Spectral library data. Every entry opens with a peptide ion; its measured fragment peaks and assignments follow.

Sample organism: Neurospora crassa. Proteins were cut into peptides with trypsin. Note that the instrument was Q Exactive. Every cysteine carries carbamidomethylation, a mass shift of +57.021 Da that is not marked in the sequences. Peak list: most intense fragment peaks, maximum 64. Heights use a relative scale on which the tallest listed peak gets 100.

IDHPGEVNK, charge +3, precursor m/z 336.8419
102.056 3 immonium E
110.072 70 immonium H
112.087 7
115.087 7
116.072 4
120.081 6
127.087 2
129.103 60 y1-18
130.087 14 y1-17
136.087 8
147.113 14 y1
155.082 14
156.077 5
157.134 7
158.093 5
166.061 8
175.119 23
180.078 5
182.093 6
183.113 5
187.072 6
190.062 2
208.073 8
209.092 6
225.099 32
226.119 19
235.083 14
235.120 6
236.067 23
244.129 9 y2-17
253.094 100
255.146 3
256.130 3
261.156 22 y2
270.158 3
272.172 8
284.125 37 internal PGE
286.141 3 internal GEV
294.204 2
321.881 2
322.174 6 y6(2+)
332.857 3
348.165 3 b3-18
355.199 12
360.224 7 y3
366.180 5 b3
383.195 21 internal PGEV
406.583 6
409.228 3
435.268 5
471.255 2 y4-18
480.211 6
497.237 7 internal PGEVN
498.227 6
515.249 2
536.210 10
546.288 12 y5
560.317 2
584.387 2
625.330 5 y6-18
626.320 8 y6-17
635.278 2
643.344 46 y6
689.360 3
ID confidence: 0.99